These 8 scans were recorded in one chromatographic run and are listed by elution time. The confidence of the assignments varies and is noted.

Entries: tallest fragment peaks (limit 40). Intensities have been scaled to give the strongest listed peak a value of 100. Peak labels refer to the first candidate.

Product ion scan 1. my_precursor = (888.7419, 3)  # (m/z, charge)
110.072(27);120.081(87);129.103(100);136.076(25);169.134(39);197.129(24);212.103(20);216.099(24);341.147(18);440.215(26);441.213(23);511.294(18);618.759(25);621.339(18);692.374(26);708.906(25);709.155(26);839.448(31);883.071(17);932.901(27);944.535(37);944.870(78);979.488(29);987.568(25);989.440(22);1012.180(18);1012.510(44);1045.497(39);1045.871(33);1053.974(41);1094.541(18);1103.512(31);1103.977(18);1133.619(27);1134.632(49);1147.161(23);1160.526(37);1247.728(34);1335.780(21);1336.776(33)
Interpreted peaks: y16++ 932.901; y17++ 989.440; y18++ 1053.974; y19++ 1103.512; y20++ 1160.526; y1-H2O 129.103; b5-H2O 441.213; b9-H2O 839.448; p-NH3+++ 883.071; Imm-Y 136.076
What it could be:
1. SSGLNVELGEPDVIENNIEYYSGK with a calcium ion in place of two protons (+37.947 Da) (unlocalised) | 40%

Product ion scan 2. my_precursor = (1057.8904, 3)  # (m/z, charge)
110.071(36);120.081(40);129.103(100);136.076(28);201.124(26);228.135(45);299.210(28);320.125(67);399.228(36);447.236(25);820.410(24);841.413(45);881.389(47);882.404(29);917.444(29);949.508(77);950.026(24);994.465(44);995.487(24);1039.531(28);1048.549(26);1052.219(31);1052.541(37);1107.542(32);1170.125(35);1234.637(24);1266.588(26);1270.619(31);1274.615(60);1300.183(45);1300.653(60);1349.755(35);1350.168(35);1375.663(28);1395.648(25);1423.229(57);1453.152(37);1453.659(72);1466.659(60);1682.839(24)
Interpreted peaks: no assignments
What it could be: no reliable match

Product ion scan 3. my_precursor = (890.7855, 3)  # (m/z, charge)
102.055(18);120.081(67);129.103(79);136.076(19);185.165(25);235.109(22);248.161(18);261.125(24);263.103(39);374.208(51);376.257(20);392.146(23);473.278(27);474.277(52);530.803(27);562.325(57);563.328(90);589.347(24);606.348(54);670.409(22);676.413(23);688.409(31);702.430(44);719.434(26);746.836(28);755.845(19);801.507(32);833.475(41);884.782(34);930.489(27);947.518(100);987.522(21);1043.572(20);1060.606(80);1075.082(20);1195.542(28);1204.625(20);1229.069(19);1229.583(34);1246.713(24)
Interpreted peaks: y2 248.161; y3 376.257; y5 606.348; y6 719.434; y7 833.475; y8 947.518; y9 1060.606; y9++ 530.803; y11 1246.713; y19++ 1075.082; b2 263.103; b3 392.146; b10 1195.542; b13++ 755.845; y1-H2O 129.103; y8-NH3 930.489; y9-NH3 1043.572; b13-H2O++ 746.836; a2 235.109; p-NH3+++ 884.782; Imm-E 102.055; Imm-F 120.081
What it could be:
1. FDEENGFKLDVESVLNNITEKTK selected as M+1 | 99%
Source protein: Histidinol-phosphate aminotransferase (hisC, P61003)
Protein positions: 141-163
Organism: Methanococcus maripaludis

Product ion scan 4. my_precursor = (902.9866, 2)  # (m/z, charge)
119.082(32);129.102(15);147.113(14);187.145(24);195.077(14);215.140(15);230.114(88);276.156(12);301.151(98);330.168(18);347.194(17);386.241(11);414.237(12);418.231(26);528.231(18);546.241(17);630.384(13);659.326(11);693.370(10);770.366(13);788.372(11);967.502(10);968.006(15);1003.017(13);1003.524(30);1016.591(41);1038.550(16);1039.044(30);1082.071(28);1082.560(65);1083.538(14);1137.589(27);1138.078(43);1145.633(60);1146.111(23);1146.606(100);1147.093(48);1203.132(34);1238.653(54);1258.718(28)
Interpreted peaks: y6 693.370; y9 1016.591; y10 1145.633; y11 1258.718; b2 215.140; b3 330.168; b5 546.241; b6 659.326; b7 788.372; b5-H2O 528.231; b7-H2O 770.366; a2 187.145
What it could be:
1. TLDSEIELPLTNVFGR selected as M+1 | 45%
2. TIDSEIELPLTNVFGR selected as M+1 | 45%
These differ only by I and L, which have the same mass.

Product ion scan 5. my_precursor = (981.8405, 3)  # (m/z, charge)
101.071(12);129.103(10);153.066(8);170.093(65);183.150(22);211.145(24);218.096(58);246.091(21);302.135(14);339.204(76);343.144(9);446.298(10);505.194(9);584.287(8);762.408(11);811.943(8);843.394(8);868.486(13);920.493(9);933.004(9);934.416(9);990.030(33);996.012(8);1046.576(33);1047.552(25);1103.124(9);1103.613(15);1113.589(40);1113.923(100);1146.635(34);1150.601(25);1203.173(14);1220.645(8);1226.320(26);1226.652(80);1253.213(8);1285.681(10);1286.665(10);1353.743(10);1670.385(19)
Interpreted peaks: y18++ 996.012; b3 302.135; Imm-Q 101.071
What it could be:
1. SDVAPVN[+0.9840]GLVQSVLNAGFEINAMKDPTR | 25%
2. SDVAPVNGLVQSVLNAGFEINAMKDPTR selected as M+1 | 20%
Either deamidation, or the instrument picked a heavier isotope.

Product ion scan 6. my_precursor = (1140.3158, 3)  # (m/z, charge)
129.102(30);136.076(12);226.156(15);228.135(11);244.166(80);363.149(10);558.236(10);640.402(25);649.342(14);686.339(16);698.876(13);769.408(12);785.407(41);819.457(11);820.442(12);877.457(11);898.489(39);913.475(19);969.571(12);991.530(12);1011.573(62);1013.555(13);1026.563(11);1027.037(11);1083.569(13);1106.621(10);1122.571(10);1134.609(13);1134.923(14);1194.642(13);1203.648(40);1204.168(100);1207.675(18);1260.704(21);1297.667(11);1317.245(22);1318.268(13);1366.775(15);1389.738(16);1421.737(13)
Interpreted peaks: y2 244.166; y6 640.402; y9 969.571; y10 1106.621; y15++ 819.457; y22++ 1204.168; y23++ 1260.704; y24++ 1317.245; y25++ 1366.775; b5 558.236; b6 686.339; b7 785.407; b8 898.489; b9 1011.573; b11 1207.675; b25++ 1389.738; y1-H2O 129.102; y2-H2O 226.156
What it could be:
1. IAEDEKVLLPVMVN[+0.9840]LDGFILTHTVEPVTVPK selected as M+1 | 90%
Source protein: Pyruvate synthase subunit PorA (porA, Q6LX47)
Protein positions: 153-183
Organism: Methanococcus maripaludis

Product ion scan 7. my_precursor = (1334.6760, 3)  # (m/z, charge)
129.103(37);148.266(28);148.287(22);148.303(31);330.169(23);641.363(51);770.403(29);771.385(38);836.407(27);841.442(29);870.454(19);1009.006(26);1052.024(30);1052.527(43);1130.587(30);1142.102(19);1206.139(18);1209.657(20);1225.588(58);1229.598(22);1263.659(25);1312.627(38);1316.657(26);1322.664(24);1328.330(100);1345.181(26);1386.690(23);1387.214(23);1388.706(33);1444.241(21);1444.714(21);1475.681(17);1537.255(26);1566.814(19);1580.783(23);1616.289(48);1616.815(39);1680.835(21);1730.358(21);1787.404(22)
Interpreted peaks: y7 771.385; y8 870.454; y11 1225.588; y12 1312.627; y13 1475.681; y18++ 1009.006; y19++ 1052.527; y25++ 1386.690; y26++ 1444.241; y27++ 1537.255; y28++ 1580.783; y29++ 1616.289; y30++ 1680.835; y31++ 1730.358; b6 641.363; b7 770.403; b8 841.442; b11 1229.598; b15++ 836.407; b21++ 1142.102; b22++ 1206.139; b23++ 1263.659; b24++ 1345.181; b25++ 1388.706; p-H2O+++ 1328.330
What it could be:
1. KNGELVEASWDEALELISGKLQN[+0.9840]YSPEEVGFFSSAR selected as M+1 | 85%
2. KNGELVEASWDEALELISGKLQ[+0.9840]NYSPEEVGFFSSAR selected as M+1 | 5%
Source protein: F420-dependent formate dehydrogenase 1 subunit alpha (fdhA1, Q6LXQ1)
Protein positions: 68-103
Organism: Methanococcus maripaludis

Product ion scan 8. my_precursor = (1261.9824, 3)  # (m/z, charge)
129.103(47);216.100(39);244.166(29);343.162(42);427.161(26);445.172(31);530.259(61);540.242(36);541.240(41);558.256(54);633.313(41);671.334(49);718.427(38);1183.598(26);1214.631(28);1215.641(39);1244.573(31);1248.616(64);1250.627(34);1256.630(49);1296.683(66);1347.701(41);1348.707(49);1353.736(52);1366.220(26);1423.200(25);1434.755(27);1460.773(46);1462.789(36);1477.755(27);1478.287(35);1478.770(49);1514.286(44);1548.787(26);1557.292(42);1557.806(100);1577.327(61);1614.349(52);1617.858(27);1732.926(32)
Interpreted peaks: y2 244.166; y7 718.427; y12 1248.616; y13 1347.701; y14 1460.773; y25++ 1296.683; y27++ 1434.755; y28++ 1478.287; y30++ 1557.292; b2 216.100; b5 445.172; b6 558.256; b7 671.334; y1-H2O 129.103; y30-NH3++ 1548.787; b5-H2O 427.161; b6-H2O 540.242; a6 530.259; DGGI internal 343.162; y13 isotope 1348.707; y30++ isotope 1557.806
What it could be:
1. SQDGGIISASYIYGLEN[+0.9840]GLLDGVIVANTEDGFKAAPK | 55%
2. SQDGGIISASYIYGLENGLLDGVIVANTEDGFKAAPK selected as M+1 | 35%
Either deamidation, or the instrument picked a heavier isotope.
Source protein: Coenzyme F420 hydrogenase subunit beta (frcB, Q6LZ12)
Protein positions: 24-60
Organism: Methanococcus maripaludis

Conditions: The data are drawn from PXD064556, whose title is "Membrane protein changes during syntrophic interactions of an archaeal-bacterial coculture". Species listed for the study: Nitratidesulfovibrio vulgaris str. Hildenborough and Methanococcus maripaludis S2. The digestion used trypsin. Data were collected with HCD fragmentation on Orbitrap Exploris 480.